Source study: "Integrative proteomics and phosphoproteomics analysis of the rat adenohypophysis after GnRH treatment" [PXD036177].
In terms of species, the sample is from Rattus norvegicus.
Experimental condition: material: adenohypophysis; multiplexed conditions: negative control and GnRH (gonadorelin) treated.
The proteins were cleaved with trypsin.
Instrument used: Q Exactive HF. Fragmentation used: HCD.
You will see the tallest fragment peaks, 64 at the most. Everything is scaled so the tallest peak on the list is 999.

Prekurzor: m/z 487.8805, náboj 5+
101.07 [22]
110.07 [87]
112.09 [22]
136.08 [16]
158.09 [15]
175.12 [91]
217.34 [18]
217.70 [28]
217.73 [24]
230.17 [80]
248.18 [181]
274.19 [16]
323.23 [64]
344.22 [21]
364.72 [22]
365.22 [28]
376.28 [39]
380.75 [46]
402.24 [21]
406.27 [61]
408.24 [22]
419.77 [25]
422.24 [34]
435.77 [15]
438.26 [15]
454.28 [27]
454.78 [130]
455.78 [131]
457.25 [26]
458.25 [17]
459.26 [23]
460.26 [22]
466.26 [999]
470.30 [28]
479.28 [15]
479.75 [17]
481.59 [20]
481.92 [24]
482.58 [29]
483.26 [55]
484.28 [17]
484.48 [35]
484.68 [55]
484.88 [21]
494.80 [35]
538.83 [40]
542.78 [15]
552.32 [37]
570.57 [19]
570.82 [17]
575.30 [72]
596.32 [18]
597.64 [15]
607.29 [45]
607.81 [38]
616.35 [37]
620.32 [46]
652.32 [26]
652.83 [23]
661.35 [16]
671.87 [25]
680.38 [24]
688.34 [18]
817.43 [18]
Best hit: [+229.1629]-K[+229.1629]NHTHQQDIDDLK[+229.1629]R
Conf.: 0.80
Runners-up: [+229.1629]-K[+229.1629]NHTHQQDLDDLK[+229.1629]R (confidence 0.20)
These differ only by I and L, which have the same mass.
Observed mass: 2434.366 Da
Assignments, assuming the first: y1 (175.12) | imm H (110.07) | tag ion (230.17) | y3++ (323.23) | b8+++ (483.26) | parent-NH3^5 13C (484.68) | y4++ (380.75) | b5++ (538.83) | y7++ (552.32) | y8++ (616.35) | y6++ (494.80) | parent-NH3^5 (484.48) | b4++ (470.30) | b3++ (419.77) | y9-NH3++ (671.87) | y9++ (680.38) | imm Q (101.07) | imm R-NH3 (112.09) | parent-NH3^5 13C2 (484.88) | b6+++ (402.24) | parent-H2O^5 (484.28) | y1-NH3 (158.09) | y5++ (438.26) | b11+++ (597.64)